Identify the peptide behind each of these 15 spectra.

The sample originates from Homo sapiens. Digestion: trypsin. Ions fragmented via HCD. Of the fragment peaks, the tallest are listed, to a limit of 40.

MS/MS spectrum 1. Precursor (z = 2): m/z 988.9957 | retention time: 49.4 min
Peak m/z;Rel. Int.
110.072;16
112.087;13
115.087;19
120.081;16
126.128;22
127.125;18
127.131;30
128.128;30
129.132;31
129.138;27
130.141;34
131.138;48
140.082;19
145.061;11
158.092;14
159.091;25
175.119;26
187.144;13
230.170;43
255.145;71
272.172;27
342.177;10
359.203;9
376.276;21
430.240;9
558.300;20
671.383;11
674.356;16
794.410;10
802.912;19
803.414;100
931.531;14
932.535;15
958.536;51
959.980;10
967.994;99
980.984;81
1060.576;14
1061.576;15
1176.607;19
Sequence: [+43.0058]-TLDSWRDEFLIQASPR - 99%
Species: Homo sapiens
Precursor neutral mass: 1975.977 Da
Assigned peaks: 112.087: immonium R-17, 120.081: immonium F, 145.061: b1, 158.092: y1-17, 159.091: immonium W, 175.119: y1, 255.145: y2-17, 272.172: y2, 342.177: y3-17, 359.203: y3, 430.240: y4, 558.300: y5, 671.383: y6, 802.912: y13^2+, 931.531: y8, 932.535: y8 isotope, 1060.576: y9, 1061.576: y9 isotope

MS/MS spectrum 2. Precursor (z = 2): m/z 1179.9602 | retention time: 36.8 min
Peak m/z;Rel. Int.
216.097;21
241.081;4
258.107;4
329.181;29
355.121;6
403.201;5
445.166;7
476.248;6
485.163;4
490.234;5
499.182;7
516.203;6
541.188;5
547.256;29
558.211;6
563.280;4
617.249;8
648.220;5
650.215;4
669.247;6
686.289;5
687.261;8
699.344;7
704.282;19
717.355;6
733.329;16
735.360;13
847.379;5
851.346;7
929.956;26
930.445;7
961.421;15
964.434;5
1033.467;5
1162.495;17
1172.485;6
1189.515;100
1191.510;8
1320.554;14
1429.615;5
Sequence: EDQEGSGGDYMPMNNWGSGNGR picked at isotope +1 - 90%
Species: Homo sapiens
Precursor neutral mass: 2357.906 Da (M+1 peak)
Assigned peaks: 258.107: internal-QE, 355.121: b3-18, 403.201: y4, 490.234: y5, 541.188: b5-18, 547.256: y6, 733.329: y7, 847.379: y8, 961.421: y9, 1172.485: y11-17, 1189.515: y11, 1320.554: y12

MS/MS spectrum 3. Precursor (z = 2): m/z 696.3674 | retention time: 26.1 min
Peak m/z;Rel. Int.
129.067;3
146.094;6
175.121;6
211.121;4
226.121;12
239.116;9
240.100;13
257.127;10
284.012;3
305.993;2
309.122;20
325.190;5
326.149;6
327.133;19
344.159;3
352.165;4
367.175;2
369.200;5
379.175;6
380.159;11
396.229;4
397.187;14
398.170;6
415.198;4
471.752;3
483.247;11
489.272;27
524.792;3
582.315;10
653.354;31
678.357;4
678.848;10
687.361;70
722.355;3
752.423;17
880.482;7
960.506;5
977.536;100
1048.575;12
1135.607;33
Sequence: QQSAPQVAVNGHR - 99%
Species: Homo sapiens
Precursor neutral mass: 1390.720 Da
Assigned peaks: 175.121: y1, 226.121: internal-PQ, 239.116: b2-18, 240.100: b2-17, 257.127: b2, 325.190: internal-PQV, 326.149: b3-18, 327.133: b3-17, 344.159: b3, 369.200: y3, 396.229: internal-APQV, 397.187: b4-18, 398.170: b4-17, 415.198: b4, 483.247: y4, 489.272: y9^2+, 524.792: y10^2+, 582.315: y5, 653.354: y6, 687.361: p-18^2+, 722.355: b7-17, 752.423: y7, 880.482: y8, 960.506: y9-17, 977.536: y9, 1048.575: y10, 1135.607: y11

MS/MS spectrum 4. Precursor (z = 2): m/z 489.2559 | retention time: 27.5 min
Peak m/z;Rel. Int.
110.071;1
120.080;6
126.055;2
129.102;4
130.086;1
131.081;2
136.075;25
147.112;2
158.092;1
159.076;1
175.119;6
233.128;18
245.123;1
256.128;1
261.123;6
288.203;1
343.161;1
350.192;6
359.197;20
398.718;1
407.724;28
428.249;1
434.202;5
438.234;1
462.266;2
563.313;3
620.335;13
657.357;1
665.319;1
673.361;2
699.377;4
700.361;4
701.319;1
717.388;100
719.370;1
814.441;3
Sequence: YPPGTSLSR - 99%
Species: Homo sapiens
Precursor neutral mass: 976.497 Da
Assigned peaks: 131.081: internal-GT-28, 136.075: immonium Y, 158.092: y1-17, 159.076: internal-GT, 175.119: y1, 233.128: a2, 245.123: y2-17, 256.128: internal-PGT, 261.123: b2, 343.161: internal-PGTS, 350.192: y7-18^2+, 359.197: y7^2+, 398.718: y8-18^2+, 407.724: y8^2+, 462.266: y4, 563.313: y5, 620.335: y6, 699.377: y7-18, 700.361: y7-17, 717.388: y7, 814.441: y8

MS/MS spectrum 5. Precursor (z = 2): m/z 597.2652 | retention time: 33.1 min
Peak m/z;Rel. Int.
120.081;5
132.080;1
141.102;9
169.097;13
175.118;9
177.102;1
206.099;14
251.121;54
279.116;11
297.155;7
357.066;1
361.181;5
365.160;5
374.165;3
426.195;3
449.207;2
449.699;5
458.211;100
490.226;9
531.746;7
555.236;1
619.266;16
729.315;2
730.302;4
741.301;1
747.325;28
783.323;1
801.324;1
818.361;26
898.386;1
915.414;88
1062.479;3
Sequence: MFPAQEEADR - 99%
Species: Homo sapiens
Precursor neutral mass: 1192.516 Da
Assigned peaks: 120.081: immonium F, 141.102: internal-PA-28, 169.097: internal-PA, 175.118: y1, 251.121: a2, 279.116: b2, 297.155: internal-PAQ, 361.181: y3, 365.160: y6-18^2+, 374.165: y6^2+, 426.195: internal-PAQE, 449.207: y8-18^2+, 449.699: y8-17^2+, 458.211: y8^2+, 490.226: y4, 531.746: y9^2+, 555.236: internal-PAQEE, 619.266: y5, 729.315: y6-18, 730.302: y6-17, 747.325: y6, 818.361: y7, 898.386: y8-17, 915.414: y8, 1062.479: y9

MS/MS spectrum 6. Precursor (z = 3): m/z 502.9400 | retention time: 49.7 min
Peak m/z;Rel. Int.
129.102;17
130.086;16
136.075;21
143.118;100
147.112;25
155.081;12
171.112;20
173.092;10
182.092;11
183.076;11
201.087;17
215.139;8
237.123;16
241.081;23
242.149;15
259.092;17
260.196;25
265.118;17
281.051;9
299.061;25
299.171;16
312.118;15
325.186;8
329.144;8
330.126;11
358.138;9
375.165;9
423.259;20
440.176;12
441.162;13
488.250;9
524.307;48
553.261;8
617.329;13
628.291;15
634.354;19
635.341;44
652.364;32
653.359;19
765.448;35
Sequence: GIQAEEILQTYLK picked at isotope +1 - 85% or anything else - 15%
Precursor neutral mass: 1505.798 Da (M+1 peak)
Assigned peaks: 129.102: y1-18, 130.086: y1-17, 136.075: immonium Y, 143.118: a2, 147.112: y1, 171.112: b2, 173.092: internal-AE-28, 183.076: internal-AE-18, 201.087: internal-AE, 237.123: internal-TY-28, 241.081: internal-EE-18, 242.149: internal-IQ, 259.092: internal-EE, 260.196: y2, 265.118: internal-TY, 299.171: b3, 312.118: internal-AEE-18, 329.144: internal-QAE, 330.126: internal-AEE, 423.259: y3, 524.307: y4, 628.291: b6, 634.354: y5-18, 635.341: y5-17, 652.364: y5, 765.448: y6

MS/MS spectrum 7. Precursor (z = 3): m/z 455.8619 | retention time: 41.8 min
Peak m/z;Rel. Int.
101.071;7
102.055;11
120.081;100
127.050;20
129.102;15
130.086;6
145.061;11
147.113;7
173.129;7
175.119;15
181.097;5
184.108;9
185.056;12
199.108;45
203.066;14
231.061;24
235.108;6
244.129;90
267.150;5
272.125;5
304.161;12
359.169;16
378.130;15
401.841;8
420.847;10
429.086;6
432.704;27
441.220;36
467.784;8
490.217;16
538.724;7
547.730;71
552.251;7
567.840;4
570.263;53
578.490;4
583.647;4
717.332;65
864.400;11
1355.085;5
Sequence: [+43.0058]-EVDDFFEHER - 99%
Species: Homo sapiens
Precursor neutral mass: 1364.564 Da
Assigned peaks: 102.055: immonium E, 120.081: immonium F, 145.061: a1, 175.119: y1, 203.066: internal-DD-28, 231.061: internal-DD, 244.129: a2, 272.125: b2, 304.161: y2, 359.169: y5^2+, 378.130: internal-DDF, 432.704: y6^2+, 441.220: y3, 490.217: y7^2+, 538.724: y8-18^2+, 547.730: y8^2+, 552.251: y4-18, 570.263: y4, 717.332: y5, 864.400: y6

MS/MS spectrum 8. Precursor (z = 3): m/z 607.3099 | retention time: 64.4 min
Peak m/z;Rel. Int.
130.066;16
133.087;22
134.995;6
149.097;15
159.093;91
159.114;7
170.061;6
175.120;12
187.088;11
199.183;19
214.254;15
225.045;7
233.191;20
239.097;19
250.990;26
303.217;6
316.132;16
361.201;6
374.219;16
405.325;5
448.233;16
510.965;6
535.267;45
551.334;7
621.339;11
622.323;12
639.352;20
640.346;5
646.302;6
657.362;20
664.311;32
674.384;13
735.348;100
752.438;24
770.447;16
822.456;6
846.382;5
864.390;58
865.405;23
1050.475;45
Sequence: QLGGSTLLWEAESSWR - 99%
Species: Homo sapiens
Precursor neutral mass: 1818.908 Da
Assigned peaks: 159.093: immonium W, 175.120: y1, 316.132: internal-WE, 361.201: y2, 448.233: y3, 535.267: y4, 639.352: b7-18, 646.302: y5-18, 657.362: b7, 664.311: y5, 735.348: y6, 752.438: b8-18, 770.447: b8, 846.382: y7-18, 864.390: y7, 1050.475: y8

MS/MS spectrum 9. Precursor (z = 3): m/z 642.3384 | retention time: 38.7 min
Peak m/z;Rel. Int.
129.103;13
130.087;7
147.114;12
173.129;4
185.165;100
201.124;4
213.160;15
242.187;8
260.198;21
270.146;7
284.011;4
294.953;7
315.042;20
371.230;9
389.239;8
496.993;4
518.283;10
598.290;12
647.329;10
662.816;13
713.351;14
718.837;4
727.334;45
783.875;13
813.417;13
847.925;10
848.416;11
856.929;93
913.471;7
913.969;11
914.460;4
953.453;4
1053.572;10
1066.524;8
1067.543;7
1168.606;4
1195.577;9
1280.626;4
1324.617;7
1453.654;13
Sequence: VISSLQEDRHLEEELK - 99%
Precursor neutral mass: 1923.993 Da
Assigned peaks: 129.103: y1-18, 130.087: y1-17, 147.114: y1, 173.129: internal-IS-28, 185.165: a2, 201.124: internal-IS, 213.160: b2, 242.187: y2-18, 260.198: y2, 371.230: y3-18, 389.239: y3, 518.283: y4, 647.329: y5, 713.351: y11^2+, 813.417: y13^2+, 847.925: y14-18^2+, 848.416: y14-17^2+, 856.929: y14^2+, 913.471: y15^2+, 913.969: y15^2+ isotope, 1053.572: y8, 1168.606: y9, 1280.626: y10-17

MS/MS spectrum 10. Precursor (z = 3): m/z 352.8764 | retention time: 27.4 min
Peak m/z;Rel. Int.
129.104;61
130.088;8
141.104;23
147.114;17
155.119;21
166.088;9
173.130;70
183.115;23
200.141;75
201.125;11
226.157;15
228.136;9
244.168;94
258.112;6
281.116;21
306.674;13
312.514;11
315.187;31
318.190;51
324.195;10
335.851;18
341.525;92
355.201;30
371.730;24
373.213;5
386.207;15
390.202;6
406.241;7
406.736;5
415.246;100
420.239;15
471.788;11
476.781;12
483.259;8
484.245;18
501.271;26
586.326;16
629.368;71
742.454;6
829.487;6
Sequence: NISIKQEPK - 99%
Species: Homo sapiens
Precursor neutral mass: 1055.607 Da
Assigned peaks: 129.104: y1-18, 130.088: y1-17, 147.114: y1, 173.130: internal-IS-28, 183.115: internal-IS-18, 200.141: a2, 201.125: internal-IS, 226.157: y2-18, 228.136: b2, 244.168: y2, 258.112: internal-QE, 306.674: y5-17^2+, 315.187: y5^2+, 355.201: y3-18, 371.730: y6^2+, 373.213: y3, 386.207: internal-KQE, 406.241: y7-18^2+, 406.736: y7-17^2+, 415.246: y7^2+, 471.788: y8^2+, 483.259: y4-18, 484.245: y4-17, 501.271: y4, 629.368: y5, 742.454: y6, 829.487: y7

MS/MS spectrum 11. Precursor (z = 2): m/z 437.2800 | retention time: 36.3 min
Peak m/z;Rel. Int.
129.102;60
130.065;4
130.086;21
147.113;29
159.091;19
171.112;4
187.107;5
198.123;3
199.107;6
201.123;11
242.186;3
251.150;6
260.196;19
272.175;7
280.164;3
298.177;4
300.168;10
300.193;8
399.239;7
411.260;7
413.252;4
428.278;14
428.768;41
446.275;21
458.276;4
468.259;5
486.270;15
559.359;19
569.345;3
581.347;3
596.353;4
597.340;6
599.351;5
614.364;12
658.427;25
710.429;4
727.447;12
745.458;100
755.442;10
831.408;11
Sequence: KSVLWLK - 99%
Species: Homo sapiens
Precursor neutral mass: 872.545 Da
Assigned peaks: 129.102: y1-18, 130.086: y1-17, 147.113: y1, 159.091: immonium W, 187.107: internal-SV, 198.123: b2-18, 199.107: b2-17, 242.186: y2-18, 260.196: y2, 272.175: internal-LW-28, 298.177: b3-17, 300.168: internal-LW, 300.193: internal-SVL, 399.239: internal-VLW, 411.260: b4-17, 413.252: internal-LWL, 428.768: p-17^2+, 446.275: y3, 486.270: internal-SVLW, 559.359: y4, 596.353: b5-18, 597.340: b5-17, 614.364: b5, 658.427: y5, 727.447: b6, 745.458: y6

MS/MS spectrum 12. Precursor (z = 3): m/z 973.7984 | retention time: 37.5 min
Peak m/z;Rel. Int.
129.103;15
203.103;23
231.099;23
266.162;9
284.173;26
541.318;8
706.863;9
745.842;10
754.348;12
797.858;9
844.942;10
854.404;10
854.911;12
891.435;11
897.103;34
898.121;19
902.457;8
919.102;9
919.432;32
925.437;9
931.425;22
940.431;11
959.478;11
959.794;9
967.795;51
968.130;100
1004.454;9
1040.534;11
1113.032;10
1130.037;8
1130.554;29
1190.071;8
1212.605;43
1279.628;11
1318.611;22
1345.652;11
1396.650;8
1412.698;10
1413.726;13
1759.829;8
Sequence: TEMGNKNEVNDKFSIGDLQEEEKHK - 90%
Species: Homo sapiens
Precursor neutral mass: 2918.373 Da
Assigned peaks: 129.103: y1-18, 203.103: a2, 231.099: b2, 266.162: y2-18, 284.173: y2, 541.318: y4, 706.863: y12^2+, 745.842: b13-17^2+, 754.348: b13^2+, 797.858: b14^2+, 854.404: b15^2+, 854.911: b15^2+ isotope, 897.103: y23^3+, 931.425: b17-18^2+, 940.431: b17^2+, 967.795: p-18^3+, 968.130: p-17^3+, 1040.534: y8, 1130.037: y19^2+, 1212.605: y10, 1279.628: y22^2+, 1318.611: b23^2+, 1412.698: y12

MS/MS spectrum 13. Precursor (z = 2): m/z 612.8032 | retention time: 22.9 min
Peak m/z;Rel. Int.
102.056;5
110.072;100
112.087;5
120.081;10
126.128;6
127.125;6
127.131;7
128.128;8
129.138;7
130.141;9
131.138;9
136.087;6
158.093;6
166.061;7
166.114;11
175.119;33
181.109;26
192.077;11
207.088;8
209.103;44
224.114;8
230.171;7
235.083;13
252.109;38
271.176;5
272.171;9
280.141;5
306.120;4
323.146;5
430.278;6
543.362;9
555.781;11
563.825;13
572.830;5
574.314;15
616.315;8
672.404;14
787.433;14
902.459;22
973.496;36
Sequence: [+43.0058]-AHADDELAALR - 99%
Species: Homo sapiens
Precursor neutral mass: 1223.592 Da
Assigned peaks: 102.056: immonium E, 110.072: immonium H, 112.087: immonium R-17, 158.093: y1-17, 175.119: y1, 181.109: internal-HA-28, 209.103: internal-HA, 224.114: a2, 252.109: b2, 271.176: y2-17, 323.146: b3, 430.278: y4, 543.362: y5, 555.781: y10^2+, 672.404: y6, 787.433: y7, 902.459: y8, 973.496: y9

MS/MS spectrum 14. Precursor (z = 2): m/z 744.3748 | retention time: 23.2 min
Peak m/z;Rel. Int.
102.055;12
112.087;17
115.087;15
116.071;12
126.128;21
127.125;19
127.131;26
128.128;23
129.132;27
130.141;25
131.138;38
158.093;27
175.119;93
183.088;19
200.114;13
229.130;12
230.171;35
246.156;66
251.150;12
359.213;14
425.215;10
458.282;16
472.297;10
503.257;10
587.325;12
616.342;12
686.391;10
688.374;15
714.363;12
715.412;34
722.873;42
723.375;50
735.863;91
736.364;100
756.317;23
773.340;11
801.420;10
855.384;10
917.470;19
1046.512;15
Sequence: [+43.0058]-RLEESDVLQEAR - 99%
Species: Homo sapiens
Precursor neutral mass: 1486.735 Da
Assigned peaks: 102.055: immonium E, 112.087: immonium R-17, 158.093: y1-17, 175.119: y1, 200.114: b1, 229.130: y2-17, 246.156: y2, 425.215: b3-17, 503.257: y4, 616.342: y5, 715.412: y6, 735.863: p-17^2+, 736.364: p-17^2+ isotope, 756.317: b6-17, 773.340: b6, 855.384: b7-17, 917.470: y8, 1046.512: y9

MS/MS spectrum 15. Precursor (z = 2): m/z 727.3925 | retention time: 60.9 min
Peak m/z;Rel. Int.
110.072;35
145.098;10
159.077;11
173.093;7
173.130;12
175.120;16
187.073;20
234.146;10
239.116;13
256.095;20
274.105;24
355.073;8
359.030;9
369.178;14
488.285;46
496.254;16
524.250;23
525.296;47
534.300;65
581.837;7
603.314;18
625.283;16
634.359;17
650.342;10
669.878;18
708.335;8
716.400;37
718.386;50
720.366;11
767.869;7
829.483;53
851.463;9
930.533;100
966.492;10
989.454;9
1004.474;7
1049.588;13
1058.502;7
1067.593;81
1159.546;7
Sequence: N[+0.9840]ASIHTLLDALER - 99%
Species: Homo sapiens
Precursor neutral mass: 1452.770 Da
Assigned peaks: 110.072: immonium H, 159.077: a2, 175.120: y1, 187.073: b2, 239.116: internal-HT, 256.095: b3-18, 274.105: b3, 369.178: b4-18, 488.285: y4, 496.254: a5, 524.250: b5, 525.296: y9-18^2+, 534.300: y9^2+, 581.837: y10-18^2+, 603.314: y5, 634.359: y11^2+, 669.878: y12^2+, 716.400: y6, 718.386: p-18^2+, 720.366: b7-18, 829.483: y7, 851.463: b8, 930.533: y8, 966.492: b9, 1049.588: y9-18, 1067.593: y9